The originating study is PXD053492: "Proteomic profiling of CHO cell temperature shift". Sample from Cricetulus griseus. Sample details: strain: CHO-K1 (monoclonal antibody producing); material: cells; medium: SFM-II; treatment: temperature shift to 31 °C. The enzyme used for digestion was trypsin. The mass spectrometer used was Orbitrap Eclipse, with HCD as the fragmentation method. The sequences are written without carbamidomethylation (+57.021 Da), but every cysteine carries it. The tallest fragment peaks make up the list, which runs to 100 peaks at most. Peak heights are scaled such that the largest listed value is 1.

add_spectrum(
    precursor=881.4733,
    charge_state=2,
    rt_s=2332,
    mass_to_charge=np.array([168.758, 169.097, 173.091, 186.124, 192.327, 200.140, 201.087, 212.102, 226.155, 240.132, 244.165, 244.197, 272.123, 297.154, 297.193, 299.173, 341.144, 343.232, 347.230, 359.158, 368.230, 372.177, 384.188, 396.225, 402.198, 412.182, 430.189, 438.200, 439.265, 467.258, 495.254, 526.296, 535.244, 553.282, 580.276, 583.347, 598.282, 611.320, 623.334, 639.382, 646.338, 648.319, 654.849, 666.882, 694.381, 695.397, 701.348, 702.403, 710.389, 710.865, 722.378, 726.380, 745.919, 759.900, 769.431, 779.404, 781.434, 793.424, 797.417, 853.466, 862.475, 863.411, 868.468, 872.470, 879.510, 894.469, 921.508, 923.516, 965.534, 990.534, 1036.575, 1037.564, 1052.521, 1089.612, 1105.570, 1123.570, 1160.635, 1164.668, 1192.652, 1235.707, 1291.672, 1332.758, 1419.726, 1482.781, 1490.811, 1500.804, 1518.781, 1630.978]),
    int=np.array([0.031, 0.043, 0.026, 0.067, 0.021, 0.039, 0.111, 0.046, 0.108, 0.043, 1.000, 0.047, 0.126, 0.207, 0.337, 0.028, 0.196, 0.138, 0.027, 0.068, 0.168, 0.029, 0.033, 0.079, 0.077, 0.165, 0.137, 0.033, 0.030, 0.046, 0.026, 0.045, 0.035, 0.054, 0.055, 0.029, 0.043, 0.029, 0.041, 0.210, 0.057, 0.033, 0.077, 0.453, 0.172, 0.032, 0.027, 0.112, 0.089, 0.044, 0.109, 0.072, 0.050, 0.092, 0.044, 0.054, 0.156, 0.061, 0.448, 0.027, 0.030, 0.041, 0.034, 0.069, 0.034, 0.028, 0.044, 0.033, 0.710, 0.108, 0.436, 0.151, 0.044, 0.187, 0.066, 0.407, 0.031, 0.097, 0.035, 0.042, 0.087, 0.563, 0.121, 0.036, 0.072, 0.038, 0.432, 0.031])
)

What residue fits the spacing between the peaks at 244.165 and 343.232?
Difference 99.067, in line with valine (V) (residue mass 99.068).

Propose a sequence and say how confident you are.
AEASAPAKAPASAPAQVPK
P(correct): 99%
Runners-up: nothing close

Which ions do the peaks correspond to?
y2 (244.165); y3 (343.232); y6 (639.382); y10 (965.534); y11 (1036.575); y12 (1164.668); y13 (1235.707); y14 (1332.758); y14^2 (666.882); y15^2 (702.403); y16 (1490.811); y16^2 (745.919); y17^2 (781.434); b2 (201.087); b3 (272.123); b4 (359.158); b5 (430.189); b7 (598.282); b8 (726.380); b9 (797.417); b10 (894.469); b12 (1052.521); b13 (1123.570); b15 (1291.672); b15^2 (646.338); b16 (1419.726); b17 (1518.781); b17^2 (759.900); y2-18 (226.155); b4-18 (341.144); b5-18 (412.182); b7-18 (580.276); b9-18 (779.404); b13-18 (1105.570); b13-18^2 (553.282); b16-18^2 (701.348); a2 (173.091); a5 (402.198); precursor-18^2 (872.470); internal-AP (169.097); internal-AK (200.140); internal-APA (240.132); internal-PAQ (297.154); internal-PAK (297.193); internal-AQV (299.173); internal-APAK (368.230); internal-PAQV (396.225); internal-PASAPA (495.254)

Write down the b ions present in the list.
b2, b3, b4, b5, b7, b8, b9, b10, b12, b13, b15, b16 and b17.

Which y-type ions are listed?
y2, y3, y6, y10, y11, y12, y13, y14, y15, y16 and y17.

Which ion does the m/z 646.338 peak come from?
The ion b15^2 gives the peak at m/z 646.338; it corresponds to the first 15 residues (AEASAPAKAPASAPA), charge 2+.

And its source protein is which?
Large ribosomal subunit protein eL29 (H671_4g12093, A0A061I857), residues 573 to 591 (not unique: other genes encoding it, 4).